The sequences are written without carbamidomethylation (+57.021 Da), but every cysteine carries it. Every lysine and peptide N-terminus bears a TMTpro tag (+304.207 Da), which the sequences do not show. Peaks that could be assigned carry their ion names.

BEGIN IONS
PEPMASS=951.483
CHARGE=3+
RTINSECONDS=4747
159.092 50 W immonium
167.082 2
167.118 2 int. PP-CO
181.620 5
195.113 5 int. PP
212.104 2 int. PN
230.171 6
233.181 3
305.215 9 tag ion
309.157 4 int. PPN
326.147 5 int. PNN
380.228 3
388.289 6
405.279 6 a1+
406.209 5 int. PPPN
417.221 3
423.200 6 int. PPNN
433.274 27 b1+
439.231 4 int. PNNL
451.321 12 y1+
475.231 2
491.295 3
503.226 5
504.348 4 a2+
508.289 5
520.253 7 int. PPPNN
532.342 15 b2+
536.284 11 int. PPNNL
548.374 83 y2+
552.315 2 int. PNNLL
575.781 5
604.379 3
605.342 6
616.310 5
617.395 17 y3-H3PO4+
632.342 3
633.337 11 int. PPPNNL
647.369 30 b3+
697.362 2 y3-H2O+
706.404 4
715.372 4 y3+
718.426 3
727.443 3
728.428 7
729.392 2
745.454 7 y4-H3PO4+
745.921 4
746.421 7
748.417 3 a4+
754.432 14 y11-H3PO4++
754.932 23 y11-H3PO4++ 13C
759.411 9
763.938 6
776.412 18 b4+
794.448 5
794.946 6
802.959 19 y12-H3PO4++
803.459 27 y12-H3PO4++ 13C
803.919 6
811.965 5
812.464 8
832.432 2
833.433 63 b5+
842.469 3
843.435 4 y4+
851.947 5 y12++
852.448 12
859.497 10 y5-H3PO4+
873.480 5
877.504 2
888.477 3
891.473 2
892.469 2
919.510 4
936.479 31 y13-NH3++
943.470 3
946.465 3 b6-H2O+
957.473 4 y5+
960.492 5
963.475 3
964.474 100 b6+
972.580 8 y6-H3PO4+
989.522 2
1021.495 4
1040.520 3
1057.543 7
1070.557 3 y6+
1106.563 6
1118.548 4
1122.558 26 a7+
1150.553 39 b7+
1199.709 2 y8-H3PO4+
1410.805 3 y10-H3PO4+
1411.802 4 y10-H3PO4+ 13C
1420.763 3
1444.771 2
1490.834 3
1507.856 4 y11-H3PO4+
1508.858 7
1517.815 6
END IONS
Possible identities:
1) QVDEGMWPPPNNLLNQS[Phospho]PK (99%)
Modified residues: phosphorylation on S17 | Chemical formula: C111[13C]14H197N28[15N]4O39PS | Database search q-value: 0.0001 | Source protein: SRC kinase signaling inhibitor 1 (Srcin1, Q9QWI6) | Location: 895-913 | Observed mass: 2851.427 Da | Order taken from the database: P8-L13

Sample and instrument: Material from Mus musculus was analysed. Recorded for this sample: strain: C57BL/6J; material: substantia nigra; extract: phosphopeptide enrichment (Fe-NTA); method: TMTpro multiplex, Orbitrap LC-MS/MS; mixed conditions: alpha-synuclein monomer or preformed fibril injection, normoxia (21% oxygen) or hypoxia (11% oxygen). The proteins underwent trypsin digestion. Fragment ions were generated by HCD.